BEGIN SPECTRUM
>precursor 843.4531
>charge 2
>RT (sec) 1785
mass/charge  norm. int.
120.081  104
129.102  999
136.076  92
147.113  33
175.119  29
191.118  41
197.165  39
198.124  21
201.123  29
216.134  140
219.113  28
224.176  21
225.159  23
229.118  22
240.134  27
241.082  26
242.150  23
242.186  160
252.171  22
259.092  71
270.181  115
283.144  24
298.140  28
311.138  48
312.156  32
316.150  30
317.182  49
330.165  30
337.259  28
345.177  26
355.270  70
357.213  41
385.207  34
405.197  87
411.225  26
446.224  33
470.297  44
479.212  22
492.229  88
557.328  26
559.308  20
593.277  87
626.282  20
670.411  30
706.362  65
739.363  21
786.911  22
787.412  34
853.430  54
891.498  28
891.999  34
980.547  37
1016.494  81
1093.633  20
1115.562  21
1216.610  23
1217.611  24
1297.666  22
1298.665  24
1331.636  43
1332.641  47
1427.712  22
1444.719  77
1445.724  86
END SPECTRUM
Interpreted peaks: imm F at 120.081; imm Y at 136.076; b2-H2O at 224.176; b2-NH3 at 225.159; b2 at 242.186; y2-H2O at 259.092; int(DTV-H2O) at 298.140; int(LDT-H2O) at 312.156; int(DTV) at 316.150; int(TSK) at 317.182; int(LDT) at 330.165; b3-H2O at 337.259; int(SKE) at 345.177; b3 at 355.270; int(KLD) at 357.213; y3 at 405.197; int(TSKE) at 446.224; b4 at 470.297; int(DTVY) at 479.212; y4 at 492.229; y5 at 593.277; b6 at 670.411; y6 at 706.362; y13(2+) at 786.911; y13(2+) M+1 at 787.412; y7 at 853.430; b8 at 980.547; y8 at 1016.494; b9 at 1093.633; y9 at 1115.562; y10 at 1216.610; y10 M+1 at 1217.611; y11 at 1331.636; y11 M+1 at 1332.641; y12 at 1444.719; y12 M+1 at 1445.724
Top candidate: IKLDTVYFLTSKEE
Certainty: firm, 99%
Mods: none
Calculated mass: 1684.8924 Da
Intensity explained: 49%
Backbone bonds with an ion: 11 of 13
Protein match: Peptidase M16 domain protein (Cthe_0986, A3DE39)
Location: 417-430
Order not shown by the fragments: K12-E14

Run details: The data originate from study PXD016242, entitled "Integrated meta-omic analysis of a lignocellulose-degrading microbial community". The digest was prepared with trypsin. These are HCD spectra acquired on Q Exactive.